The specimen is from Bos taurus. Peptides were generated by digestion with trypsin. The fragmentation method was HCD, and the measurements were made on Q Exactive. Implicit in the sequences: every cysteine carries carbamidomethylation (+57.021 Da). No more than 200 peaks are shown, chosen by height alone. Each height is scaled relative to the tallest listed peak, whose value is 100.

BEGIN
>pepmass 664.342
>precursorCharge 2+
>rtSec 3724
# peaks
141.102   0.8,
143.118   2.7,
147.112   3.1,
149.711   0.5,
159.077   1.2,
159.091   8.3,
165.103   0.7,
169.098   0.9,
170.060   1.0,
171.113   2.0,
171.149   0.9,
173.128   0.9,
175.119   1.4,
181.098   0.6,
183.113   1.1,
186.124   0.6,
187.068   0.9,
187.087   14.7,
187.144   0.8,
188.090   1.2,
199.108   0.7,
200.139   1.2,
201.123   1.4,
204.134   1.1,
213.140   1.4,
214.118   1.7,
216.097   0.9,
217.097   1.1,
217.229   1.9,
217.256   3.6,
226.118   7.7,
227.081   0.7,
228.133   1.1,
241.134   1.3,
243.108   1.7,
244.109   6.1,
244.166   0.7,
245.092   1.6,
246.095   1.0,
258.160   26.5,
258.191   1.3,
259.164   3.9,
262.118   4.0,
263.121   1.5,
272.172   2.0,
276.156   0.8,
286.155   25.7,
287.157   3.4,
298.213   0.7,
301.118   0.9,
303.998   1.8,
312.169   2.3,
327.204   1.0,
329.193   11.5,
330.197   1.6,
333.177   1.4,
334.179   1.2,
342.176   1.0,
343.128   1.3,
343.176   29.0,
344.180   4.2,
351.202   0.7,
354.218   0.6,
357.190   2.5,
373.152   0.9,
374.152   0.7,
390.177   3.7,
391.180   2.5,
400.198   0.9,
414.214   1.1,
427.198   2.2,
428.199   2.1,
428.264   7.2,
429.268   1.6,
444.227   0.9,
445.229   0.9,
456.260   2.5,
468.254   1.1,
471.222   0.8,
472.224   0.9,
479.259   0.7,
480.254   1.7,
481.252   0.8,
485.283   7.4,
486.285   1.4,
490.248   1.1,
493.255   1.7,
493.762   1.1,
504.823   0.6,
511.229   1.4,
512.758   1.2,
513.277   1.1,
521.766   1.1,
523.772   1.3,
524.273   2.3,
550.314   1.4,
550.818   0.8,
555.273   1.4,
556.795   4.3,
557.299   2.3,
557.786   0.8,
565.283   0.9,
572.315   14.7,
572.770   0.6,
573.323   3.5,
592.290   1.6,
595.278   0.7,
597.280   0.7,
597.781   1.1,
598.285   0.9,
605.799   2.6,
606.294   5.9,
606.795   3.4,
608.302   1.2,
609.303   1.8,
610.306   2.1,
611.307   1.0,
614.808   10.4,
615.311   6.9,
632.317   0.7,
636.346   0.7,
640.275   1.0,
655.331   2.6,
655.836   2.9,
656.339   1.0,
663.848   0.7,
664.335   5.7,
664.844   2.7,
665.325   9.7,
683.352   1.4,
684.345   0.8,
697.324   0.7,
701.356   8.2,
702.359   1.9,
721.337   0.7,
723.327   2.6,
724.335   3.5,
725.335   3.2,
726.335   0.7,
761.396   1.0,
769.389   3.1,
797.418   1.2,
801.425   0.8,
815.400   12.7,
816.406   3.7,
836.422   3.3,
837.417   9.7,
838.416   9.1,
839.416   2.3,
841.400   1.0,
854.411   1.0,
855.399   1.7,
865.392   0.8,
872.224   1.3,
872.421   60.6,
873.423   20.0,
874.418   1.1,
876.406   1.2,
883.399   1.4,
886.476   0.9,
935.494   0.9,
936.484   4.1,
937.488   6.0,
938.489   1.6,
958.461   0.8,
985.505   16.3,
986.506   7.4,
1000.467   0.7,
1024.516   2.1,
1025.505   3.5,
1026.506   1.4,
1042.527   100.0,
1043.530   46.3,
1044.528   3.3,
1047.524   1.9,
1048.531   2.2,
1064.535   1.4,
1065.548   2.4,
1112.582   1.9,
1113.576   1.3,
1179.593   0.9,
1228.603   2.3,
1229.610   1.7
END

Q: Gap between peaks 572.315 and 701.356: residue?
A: Subtraction gives 129.041, which matches the residue mass of glutamate (E) (129.043).

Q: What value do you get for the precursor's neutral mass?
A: The expression (m/z − 1.00728) × 2 evaluates to 1326.669 Da.

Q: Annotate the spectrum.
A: 175.119 is y1; 272.172 is y2; 329.193 is y3; 428.264 is y4; 485.283 is y5; 572.315 is y6; 701.356 is y7; 815.400 is y8; 872.421 is y9; 985.505 is y10; 493.255 is y10(2+); 1042.527 is y11; 521.766 is y11(2+); 1228.603 is y12; 614.808 is y12(2+); 286.155 is b2; 343.176 is b3; 456.260 is b4; 513.277 is b5; 312.169 is y3-NH3; 468.254 is y5-NH3; 683.352 is y7-H2O; 342.176 is y7-H2O(2+); 854.411 is y9-H2O; 855.399 is y9-NH3; 1024.516 is y11-H2O; 1025.505 is y11-NH3; 512.758 is y11-H2O(2+); 605.799 is y12-H2O(2+); 606.294 is y12-NH3(2+); 883.399 is b9-NH3; 258.160 is a2; 655.331 is prec-H2O(2+); 143.118 is internal GL-CO; 171.113 is internal GL; 214.118 is internal GVG; 228.133 is internal GLG; 244.109 is internal WG; 357.190 is internal WGL; 414.214 is internal WGLG; 159.091 is imm(W); 259.164 is a2+i; 287.157 is b2+i; 330.197 is y3+i; 344.180 is b3+i; 429.268 is y4+i; 486.285 is y5+i; 573.323 is y6+i; 606.795 is y12-NH3(2+)+i; 615.311 is y12(2+)+i; 655.836 is prec-H2O(2+)+i; 656.339 is prec-H2O(2+)+2i; 702.359 is y7+i; 816.406 is y8+i; 873.423 is y9+i; 986.506 is y10+i; 1026.506 is y11-NH3+i; 1043.530 is y11+i; 1044.528 is y11+2i; 1229.610 is y12+i

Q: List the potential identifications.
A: {"VWGLGNESGVGPR": "99%"}
Probably co-isolated: FNQVLDQFGEK (2+, m/z 662.83): 147.112 is y1; 262.118 is b2; 276.156 is y2; 333.177 is y3; 390.177 is b3; 608.302 is y5; 723.327 is y6